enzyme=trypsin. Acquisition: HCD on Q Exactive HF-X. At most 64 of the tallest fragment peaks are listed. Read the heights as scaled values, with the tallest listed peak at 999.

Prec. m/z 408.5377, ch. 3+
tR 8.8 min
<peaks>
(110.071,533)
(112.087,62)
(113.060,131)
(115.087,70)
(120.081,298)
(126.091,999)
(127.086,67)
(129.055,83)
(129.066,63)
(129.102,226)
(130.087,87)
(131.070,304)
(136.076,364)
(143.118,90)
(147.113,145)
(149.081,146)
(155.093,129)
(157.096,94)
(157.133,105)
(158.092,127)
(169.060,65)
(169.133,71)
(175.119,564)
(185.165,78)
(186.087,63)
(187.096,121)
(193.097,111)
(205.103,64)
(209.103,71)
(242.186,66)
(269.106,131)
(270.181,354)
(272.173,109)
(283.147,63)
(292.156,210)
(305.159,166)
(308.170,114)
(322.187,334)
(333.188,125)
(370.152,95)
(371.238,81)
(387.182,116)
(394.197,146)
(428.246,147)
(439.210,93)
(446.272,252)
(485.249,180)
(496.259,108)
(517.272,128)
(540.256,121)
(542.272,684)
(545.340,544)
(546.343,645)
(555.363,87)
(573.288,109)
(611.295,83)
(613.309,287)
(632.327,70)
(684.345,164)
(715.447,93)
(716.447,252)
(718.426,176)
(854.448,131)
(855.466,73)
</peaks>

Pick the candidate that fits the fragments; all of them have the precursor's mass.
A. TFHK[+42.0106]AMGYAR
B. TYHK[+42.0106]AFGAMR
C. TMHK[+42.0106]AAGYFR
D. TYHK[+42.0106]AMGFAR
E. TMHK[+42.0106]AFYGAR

Option C, TMHK[+42.0106]AAGYFR.

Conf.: high
Peak assignments:
y(1) 175.119
y(2) 322.187
y(3) 485.249
y(4) 542.272
y(5) 613.309
y(6) 684.345
y(7) 854.448
y(8)++ 496.259
b(3) 370.152
b(4) 540.256
b(5) 611.295
y(1)-NH3 158.092
y(2)-NH3 305.159
a(2) 205.103
int(MHK[+42.0106]) 439.210
Imm-H 110.071
Imm-R-NH3 112.087
Imm-F 120.081
Imm-K(ac)-NH3 126.091
Imm-Y 136.076
Imm-K(ac) 143.118